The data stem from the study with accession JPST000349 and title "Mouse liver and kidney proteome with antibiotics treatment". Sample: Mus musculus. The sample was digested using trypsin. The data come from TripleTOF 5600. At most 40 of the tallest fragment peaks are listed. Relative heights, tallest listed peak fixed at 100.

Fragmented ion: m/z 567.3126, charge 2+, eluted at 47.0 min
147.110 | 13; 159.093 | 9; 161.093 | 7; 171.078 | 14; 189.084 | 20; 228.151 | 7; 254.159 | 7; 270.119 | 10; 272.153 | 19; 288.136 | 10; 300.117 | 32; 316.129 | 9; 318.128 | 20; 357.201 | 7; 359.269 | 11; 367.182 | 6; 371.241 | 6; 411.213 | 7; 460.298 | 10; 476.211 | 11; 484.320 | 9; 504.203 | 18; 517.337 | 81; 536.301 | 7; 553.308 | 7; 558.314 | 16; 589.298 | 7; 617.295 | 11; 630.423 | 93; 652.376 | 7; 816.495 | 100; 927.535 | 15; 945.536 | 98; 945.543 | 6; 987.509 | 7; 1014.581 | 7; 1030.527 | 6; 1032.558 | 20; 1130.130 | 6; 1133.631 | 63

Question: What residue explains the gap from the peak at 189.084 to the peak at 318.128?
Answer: The step is 129.044; glutamate (E) has residue mass 129.043 and matches it.

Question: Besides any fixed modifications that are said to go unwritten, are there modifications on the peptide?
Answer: Modifications to report: none.

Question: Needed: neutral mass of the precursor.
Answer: The neutral mass is 1132.611 Da, from (m/z − 1.00728) × 2.

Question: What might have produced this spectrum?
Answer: TSEWIGTLVK
Estimated probability: 99%
Alternatives: nothing close

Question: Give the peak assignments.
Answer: 147.110: y1, 159.093: imm(W), 161.093: a2, 171.078: b2-H2O, 189.084: b2, 300.117: b3-H2O, 316.129: int EW, 318.128: b3, 359.269: y3, 476.211: a4, 504.203: b4, 517.337: y5, 558.314: p-H2O^2, 589.298: a5, 617.295: b5, 630.423: y6, 816.495: y7, 927.535: y8-H2O, 945.543: y8, 987.509: b9, 1014.581: y9-H2O, 1032.558: y9